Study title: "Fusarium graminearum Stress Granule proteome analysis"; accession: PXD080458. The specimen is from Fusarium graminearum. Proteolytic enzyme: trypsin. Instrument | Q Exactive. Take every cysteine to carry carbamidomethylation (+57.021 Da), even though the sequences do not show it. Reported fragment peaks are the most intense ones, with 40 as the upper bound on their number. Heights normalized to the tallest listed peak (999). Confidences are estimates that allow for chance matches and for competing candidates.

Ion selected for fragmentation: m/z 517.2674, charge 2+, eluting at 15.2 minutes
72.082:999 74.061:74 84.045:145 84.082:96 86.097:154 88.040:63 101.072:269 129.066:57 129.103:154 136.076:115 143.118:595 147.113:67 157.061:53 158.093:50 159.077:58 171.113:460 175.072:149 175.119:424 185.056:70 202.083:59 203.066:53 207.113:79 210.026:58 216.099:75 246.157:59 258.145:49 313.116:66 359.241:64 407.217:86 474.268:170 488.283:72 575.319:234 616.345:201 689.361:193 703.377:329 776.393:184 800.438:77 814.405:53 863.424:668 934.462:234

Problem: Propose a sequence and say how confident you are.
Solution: VASSNTGLER
Posterior probability: 99%

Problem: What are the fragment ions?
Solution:
- immonium V, 72.082
- immonium T, 74.061
- immonium E-H2O, 84.045
- immonium L/I, 86.097
- a2, 143.118
- internal SS-H2O, 157.061
- y1-NH3, 158.093
- internal AS, 159.077
- b2, 171.113
- internal SS, 175.072
- y1, 175.119
- internal SN, 202.083
- internal NT, 216.099
- b3, 258.145
- y4, 474.268
- y5, 575.319
- y6, 689.361
- y7, 776.393
- y8, 863.424
- y9, 934.462